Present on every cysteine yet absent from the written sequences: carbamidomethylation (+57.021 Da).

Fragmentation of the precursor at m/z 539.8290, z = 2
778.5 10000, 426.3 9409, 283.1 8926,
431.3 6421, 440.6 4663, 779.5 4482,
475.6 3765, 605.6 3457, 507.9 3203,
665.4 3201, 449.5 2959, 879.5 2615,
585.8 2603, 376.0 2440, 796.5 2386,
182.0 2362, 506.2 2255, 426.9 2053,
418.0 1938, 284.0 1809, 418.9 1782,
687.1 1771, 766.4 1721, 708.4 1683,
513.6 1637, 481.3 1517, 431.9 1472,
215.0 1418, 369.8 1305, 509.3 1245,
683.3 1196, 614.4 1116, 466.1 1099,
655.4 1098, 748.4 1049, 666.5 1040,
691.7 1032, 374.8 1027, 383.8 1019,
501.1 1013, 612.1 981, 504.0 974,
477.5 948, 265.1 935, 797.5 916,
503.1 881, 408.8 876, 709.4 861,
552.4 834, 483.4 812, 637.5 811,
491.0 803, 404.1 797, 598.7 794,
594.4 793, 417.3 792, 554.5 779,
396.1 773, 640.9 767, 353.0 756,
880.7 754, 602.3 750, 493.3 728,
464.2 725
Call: ELKKALITY (99%)
PTMs: none
Elemental formula: C51H87N11O14
Calculated mass: 1077.6434 Da
Precursor mass error: +0.0 ppm
Explained intensity: 41%
Backbone bonds with an ion: 6 of 8
Protein: Small ribosomal subunit protein uS9A (rps1601, P0CT64)
Position in protein: 101-109
Organism: Schizosaccharomyces pombe
Precursor neutral mass: 1077.643 Da
Cleavage: one end was not made by the enzyme
Stretches of unproven order: L2-K3, K4-A5
Peak identities:
778.5 10000 = b7-H2O, 426.3 9409 = unassigned, 283.1 8926 = y2,
431.3 6421 = unassigned, 440.6 4663 = unassigned, 779.5 4482 = b7-H2O+i,
475.6 3765 = y8²⁺, 605.6 3457 = unassigned, 507.9 3203 = unassigned,
665.4 3201 = b6-H2O, 449.5 2959 = unassigned, 879.5 2615 = b8-H2O,
585.8 2603 = unassigned, 376.0 2440 = unassigned, 796.5 2386 = b7,
182.0 2362 = y1, 506.2 2255 = unassigned, 426.9 2053 = unassigned,
418.0 1938 = unassigned, 284.0 1809 = unassigned, 418.9 1782 = unassigned,
687.1 1771 = unassigned, 766.4 1721 = unassigned, 708.4 1683 = y6,
513.6 1637 = unassigned, 481.3 1517 = b4-H2O, 431.9 1472 = unassigned,
215.0 1418 = a2, 369.8 1305 = unassigned, 509.3 1245 = y4,
683.3 1196 = b6, 614.4 1116 = unassigned, 466.1 1099 = unassigned,
655.4 1098 = unassigned, 748.4 1049 = unassigned, 666.5 1040 = b6-H2O+i,
691.7 1032 = unassigned, 374.8 1027 = unassigned, 383.8 1019 = unassigned,
501.1 1013 = unassigned, 612.1 981 = unassigned, 504.0 974 = unassigned,
477.5 948 = unassigned, 265.1 935 = y2-H2O, 797.5 916 = b7+i,
503.1 881 = unassigned, 408.8 876 = unassigned, 709.4 861 = y6+i,
552.4 834 = b5-H2O, 483.4 812 = unassigned, 637.5 811 = unassigned,
491.0 803 = unassigned, 404.1 797 = unassigned, 598.7 794 = unassigned,
594.4 793 = unassigned, 417.3 792 = unassigned, 554.5 779 = unassigned,
396.1 773 = y3, 640.9 767 = unassigned, 353.0 756 = b3-H2O,
880.7 754 = b8-H2O+i, 602.3 750 = unassigned, 493.3 728 = unassigned,
464.2 725 = unassigned

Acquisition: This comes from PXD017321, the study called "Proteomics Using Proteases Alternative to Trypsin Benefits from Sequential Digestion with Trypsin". Taxon: Schizosaccharomyces pombe OY26. Conditions of this sample: strain: oy26; material: whole cell lysate; extract: in-gel digest with AspN. The protease used was Asp-N. Fragmentation was carried out by CID, with LTQ Orbitrap Elite as the instrument. MS2 resolution: low (0.5 m/z tolerance).